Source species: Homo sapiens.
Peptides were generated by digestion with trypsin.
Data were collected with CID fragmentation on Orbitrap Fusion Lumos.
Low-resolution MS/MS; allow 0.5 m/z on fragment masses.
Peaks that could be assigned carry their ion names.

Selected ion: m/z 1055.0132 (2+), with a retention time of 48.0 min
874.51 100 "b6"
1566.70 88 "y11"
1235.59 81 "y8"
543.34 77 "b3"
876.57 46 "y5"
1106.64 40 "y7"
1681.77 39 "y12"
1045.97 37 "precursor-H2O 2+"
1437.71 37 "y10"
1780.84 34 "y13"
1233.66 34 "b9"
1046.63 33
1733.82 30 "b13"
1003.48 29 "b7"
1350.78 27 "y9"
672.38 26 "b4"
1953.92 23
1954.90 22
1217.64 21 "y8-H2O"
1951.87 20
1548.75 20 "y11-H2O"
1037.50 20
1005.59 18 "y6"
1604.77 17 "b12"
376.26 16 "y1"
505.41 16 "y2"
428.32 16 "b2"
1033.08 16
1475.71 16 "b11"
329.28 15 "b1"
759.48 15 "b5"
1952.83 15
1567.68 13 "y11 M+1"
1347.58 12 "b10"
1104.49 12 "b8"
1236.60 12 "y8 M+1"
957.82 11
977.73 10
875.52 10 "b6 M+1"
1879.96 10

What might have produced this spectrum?
[TMT6plex]-VVDESDETENQEEK[TMT6plex], near certain, 99%

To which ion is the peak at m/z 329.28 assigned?
The peak at m/z 329.28 comes from b1, that is, the first residue (V), charge 1+.

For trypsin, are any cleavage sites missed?
There are none.

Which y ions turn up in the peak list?
y1, y2, y5, y6, y7, y8, y9, y10, y11, y12 and y13.

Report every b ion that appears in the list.
b1, b2, b3, b4, b5, b6, b7, b8, b9, b10, b11, b12 and b13.